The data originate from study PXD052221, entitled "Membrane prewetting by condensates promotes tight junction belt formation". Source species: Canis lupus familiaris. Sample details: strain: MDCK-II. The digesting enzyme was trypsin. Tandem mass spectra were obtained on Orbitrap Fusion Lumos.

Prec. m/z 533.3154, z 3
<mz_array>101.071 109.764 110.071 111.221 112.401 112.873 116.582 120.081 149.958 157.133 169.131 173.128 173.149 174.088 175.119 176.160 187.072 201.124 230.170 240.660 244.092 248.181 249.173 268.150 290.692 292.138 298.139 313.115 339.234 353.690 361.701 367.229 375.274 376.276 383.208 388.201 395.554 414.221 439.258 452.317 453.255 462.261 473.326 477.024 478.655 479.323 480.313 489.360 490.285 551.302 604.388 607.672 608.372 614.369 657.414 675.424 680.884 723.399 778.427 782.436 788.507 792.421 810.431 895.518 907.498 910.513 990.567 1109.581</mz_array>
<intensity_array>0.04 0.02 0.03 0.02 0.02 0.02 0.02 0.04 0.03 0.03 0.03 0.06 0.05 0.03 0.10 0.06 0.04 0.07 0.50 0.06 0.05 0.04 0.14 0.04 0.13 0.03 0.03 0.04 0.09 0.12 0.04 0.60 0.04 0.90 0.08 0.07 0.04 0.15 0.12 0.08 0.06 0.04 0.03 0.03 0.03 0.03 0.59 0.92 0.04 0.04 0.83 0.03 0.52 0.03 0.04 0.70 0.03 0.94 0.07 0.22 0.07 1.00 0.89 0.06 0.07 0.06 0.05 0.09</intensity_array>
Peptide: [TMT6plex]-HLQDSLADLK[TMT6plex], probability 0.99
Formula: C65[13C]8H122N16[15N]2O21 | Calculated monoisotopic mass: 1596.9241 Da | Bonds covered: 9 of 9 | Observed mass: 1596.924 Da | Order not shown by the fragments: none
Marked peaks: {"376.276": "y1", "489.360": "y2", "604.388": "y3", "675.424": "y4", "788.507": "y5", "990.567": "y7", "367.229": "b1", "480.313": "b2", "240.660": "b2++", "608.372": "b3", "723.399": "b4", "810.431": "b5", "462.261": "b6++", "1109.581": "b8", "657.414": "y4-H2O", "551.302": "y8-NH3++", "353.690": "b4-NH3++", "792.421": "b5-H2O", "453.255": "b6-H2O++", "339.234": "a1", "452.317": "a2", "782.436": "a5", "173.128": "SL-CO internal", "187.072": "AD internal", "201.124": "SL internal", "244.092": "QD internal", "101.071": "immonium Q", "110.071": "immonium H", "230.170": "tag ion"}